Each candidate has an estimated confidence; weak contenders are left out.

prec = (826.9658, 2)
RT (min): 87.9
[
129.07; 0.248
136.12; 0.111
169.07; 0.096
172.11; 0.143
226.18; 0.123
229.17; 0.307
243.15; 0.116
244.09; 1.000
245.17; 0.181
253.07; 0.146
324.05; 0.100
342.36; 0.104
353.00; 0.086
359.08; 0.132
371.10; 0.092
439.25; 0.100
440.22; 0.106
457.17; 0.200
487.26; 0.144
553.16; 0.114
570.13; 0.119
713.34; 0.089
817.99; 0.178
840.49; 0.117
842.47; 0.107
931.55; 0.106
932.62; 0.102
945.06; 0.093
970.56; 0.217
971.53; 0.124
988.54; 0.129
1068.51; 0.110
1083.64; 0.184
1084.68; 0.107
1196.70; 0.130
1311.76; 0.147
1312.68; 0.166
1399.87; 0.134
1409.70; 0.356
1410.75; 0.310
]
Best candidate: NGGLDLIEQLIKDPK 0.99
Mods: none | Calculated monoisotopic mass: 1651.9145 Da | Precursor error: +1.5 ppm | Matched intensity: 70% | Bond coverage: 10 of 14 | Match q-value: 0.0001 | Precursor neutral mass: 1651.917 Da | Residues whose order the peaks leave open: N1-G2, E8-Q9, P14-K15
Interpreted peaks: y1-H2O (129.07), b2 (172.11), y2-H2O (226.18), b3 (229.17), y2 (244.09), b4-H2O (324.05), y3 (359.08), b5-H2O (439.25), b5-NH3 (440.22), b5 (457.17), y4 (487.26), b6-NH3 (553.16), b6 (570.13), y6 (713.34), precursor-H2O++ (817.99), y8 (970.56), y8 M+1 (971.53), y9 (1083.64), y9 M+1 (1084.68), y10 (1196.70), y11 (1311.76), b13 (1409.70), b13 M+1 (1410.75)

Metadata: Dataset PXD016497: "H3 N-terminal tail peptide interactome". Material from Xenopus laevis was analysed. Sample details: material: egg extract; extract: biotinylated H3.3 N-terminal tail peptide pull-down, streptavidin beads. The digest was prepared with trypsin. Mass spectrometer: Orbitrap Fusion. Fragmentation method: HCD. Expect fragment mass errors of up to 0.5 m/z.